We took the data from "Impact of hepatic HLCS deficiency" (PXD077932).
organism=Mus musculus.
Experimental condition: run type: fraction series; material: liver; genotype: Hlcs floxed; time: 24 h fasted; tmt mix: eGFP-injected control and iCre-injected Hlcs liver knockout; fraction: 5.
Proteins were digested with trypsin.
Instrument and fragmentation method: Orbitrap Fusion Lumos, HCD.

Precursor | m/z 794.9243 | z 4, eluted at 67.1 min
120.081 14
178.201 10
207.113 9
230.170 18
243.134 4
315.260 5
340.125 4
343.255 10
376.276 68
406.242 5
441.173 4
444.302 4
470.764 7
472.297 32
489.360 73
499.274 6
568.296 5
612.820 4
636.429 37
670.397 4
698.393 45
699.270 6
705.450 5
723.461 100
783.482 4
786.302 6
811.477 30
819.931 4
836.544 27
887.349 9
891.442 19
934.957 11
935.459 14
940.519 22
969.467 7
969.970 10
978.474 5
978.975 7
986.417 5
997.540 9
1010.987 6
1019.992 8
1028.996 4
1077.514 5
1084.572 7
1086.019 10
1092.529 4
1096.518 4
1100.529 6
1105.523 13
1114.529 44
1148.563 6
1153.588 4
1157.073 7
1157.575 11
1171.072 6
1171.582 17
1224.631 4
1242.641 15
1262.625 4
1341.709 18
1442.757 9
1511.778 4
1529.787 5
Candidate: (tmt)-IEPELEGSSAVTSHDSSTNGLISFIK(tmt)
Est. probability: 99%
Lower-ranked matches: none
Mods: a TMT 6/10/11-plex tag on the N-terminus and a TMT 6/10/11-plex tag on K26; Elemental formula: C133[13C]8H228N32[15N]2O48; Calculated mass: 3175.6654 Da; Mass error: +0.8 ppm; Intensity explained: 87%; Bonds covered: 22 of 25; Protein match: Glucose-6-phosphate isomerase (Gpi, P06745); Species: Mus musculus; Order taken from the database: P3-E4, S9-A10, H14-D15
Marked peaks: 376.276 is y1+, 489.360 is y2+, 636.429 is y3+, 723.461 is y4+, 836.544 is y5+, 343.255 is b1+, 472.297 is b2+, 698.393 is b4+, 811.477 is b5+, 940.519 is b6+, 997.540 is b7+, 1084.572 is b8+, 1242.641 is b10+, 1341.709 is b11+, 1442.757 is b12+, 1529.787 is b13+, 891.442 is b15++, 934.957 is b16++, 978.474 is b17++, 1028.996 is b18++, 1086.019 is b19++, 1114.529 is b20++, 1171.072 is b21++, 705.450 is y4-H2O+, 1153.588 is b9-H2O+, 1224.631 is b10-H2O+, 1511.778 is b13-H2O+, 969.467 is b17-H2O++, 1019.992 is b18-H2O++, 1077.514 is b19-NH3++, 1105.523 is b20-H2O++, 1262.625 is b23-NH3++, 315.260 is a1+, 444.302 is a2+, 670.397 is a4+, 783.482 is a5+, 243.134 is int(EL), 340.125 is int(SHD), 441.173 is int(TSHD), 120.081 is F immonium, 230.170 is tag ion, 935.459 is b16++ isotope, 969.970 is b17-H2O++ isotope, 978.975 is b17++ isotope, 1171.582 is b21++ isotope